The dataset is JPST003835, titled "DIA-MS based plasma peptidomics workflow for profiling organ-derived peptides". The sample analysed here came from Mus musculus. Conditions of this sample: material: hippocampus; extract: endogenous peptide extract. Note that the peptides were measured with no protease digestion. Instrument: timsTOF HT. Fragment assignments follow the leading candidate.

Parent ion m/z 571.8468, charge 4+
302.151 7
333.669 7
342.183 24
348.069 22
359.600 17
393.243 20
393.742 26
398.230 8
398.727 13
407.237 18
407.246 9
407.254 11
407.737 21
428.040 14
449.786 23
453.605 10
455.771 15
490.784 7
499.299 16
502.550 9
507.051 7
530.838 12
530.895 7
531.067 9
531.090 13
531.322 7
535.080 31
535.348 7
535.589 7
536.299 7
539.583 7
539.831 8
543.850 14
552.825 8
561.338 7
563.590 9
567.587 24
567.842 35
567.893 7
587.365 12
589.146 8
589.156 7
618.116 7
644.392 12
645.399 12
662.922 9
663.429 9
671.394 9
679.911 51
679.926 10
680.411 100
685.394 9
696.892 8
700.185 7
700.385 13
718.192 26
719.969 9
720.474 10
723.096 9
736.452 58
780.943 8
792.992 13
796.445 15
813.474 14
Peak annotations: 543.85 = y(9)++, 587.37 = y(10)++, 644.39 = y(11)++, 679.91 = y(12)++, 453.61 = y(12)+++, 736.45 = y(13)++, 792.99 = y(14)++, 700.39 = b(5)+, 813.47 = b(6)+, 407.24 = b(6)++, 499.30 = b(8)++, 535.35 = y(9)-NH3++, 671.39 = y(12)-NH3++, 342.18 = b(5)-NH3++, 796.45 = b(6)-NH3+, 398.23 = b(6)-H2O++, 398.73 = b(6)-NH3++, 490.78 = b(8)-NH3++, 567.59 = p-NH3++++, 567.84 = p-NH3++++ 13C
Top hit: KRWTQLLANSATRKKKLLE [probable]
Modifications: none
Precursor mass error: +1.8 ppm
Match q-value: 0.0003
Protein match: Spectrin alpha chain, non-erythrocytic 1 (Sptan1, P16546)
Protein positions: 2063-2081
Protein's organism: Mus musculus